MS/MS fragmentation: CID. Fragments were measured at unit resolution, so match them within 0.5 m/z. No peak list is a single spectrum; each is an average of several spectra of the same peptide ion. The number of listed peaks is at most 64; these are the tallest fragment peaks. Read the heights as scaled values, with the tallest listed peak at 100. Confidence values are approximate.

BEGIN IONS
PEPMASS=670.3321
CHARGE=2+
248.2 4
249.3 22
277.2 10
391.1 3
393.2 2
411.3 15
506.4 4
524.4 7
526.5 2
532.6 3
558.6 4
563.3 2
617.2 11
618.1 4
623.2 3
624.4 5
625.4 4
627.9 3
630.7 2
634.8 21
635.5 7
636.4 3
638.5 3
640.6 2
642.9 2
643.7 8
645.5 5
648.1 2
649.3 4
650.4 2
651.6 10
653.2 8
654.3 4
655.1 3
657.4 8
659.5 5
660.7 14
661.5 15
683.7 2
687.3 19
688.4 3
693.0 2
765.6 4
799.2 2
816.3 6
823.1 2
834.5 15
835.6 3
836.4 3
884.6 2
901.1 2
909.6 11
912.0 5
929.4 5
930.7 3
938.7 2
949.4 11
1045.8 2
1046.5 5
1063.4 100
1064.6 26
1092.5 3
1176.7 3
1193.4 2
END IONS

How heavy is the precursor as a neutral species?
M = (m/z − 1.00728) × 2 = 1338.650 Da.

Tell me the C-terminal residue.
K = lysine.

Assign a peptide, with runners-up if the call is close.
YINDFYIYTK, secure

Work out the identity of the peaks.
* 248.2 = y2
* 411.3 = y3
* 524.4 = y4
* 687.3 = y5
* 834.5 = y6
* 949.4 = y7
* 1063.4 = y8
* 277.2 = b2
* 391.1 = b3
* 653.2 = b5
* 929.4 = b7
* 1092.5 = b8
* 1193.4 = b9
* 393.2 = y3-H2O
* 1046.5 = y8-NH3
* 799.2 = b6-NH3
* 249.3 = a2
* 661.5 = parent-H2O^2+
* 654.3 = b5 13C
* 688.4 = y5 13C
* 835.6 = y6 13C
* 1064.6 = y8 13C

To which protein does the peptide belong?
pH-response regulator protein palA/rim20 (rim20, Q09807), residues 146 to 155.

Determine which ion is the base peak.
Ion: y8. m/z: 1063.4. Corresponds to the last 8 residues (NDFYIYTK), charge 1+.

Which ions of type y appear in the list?
y2, y3, y4, y5, y6, y7 and y8.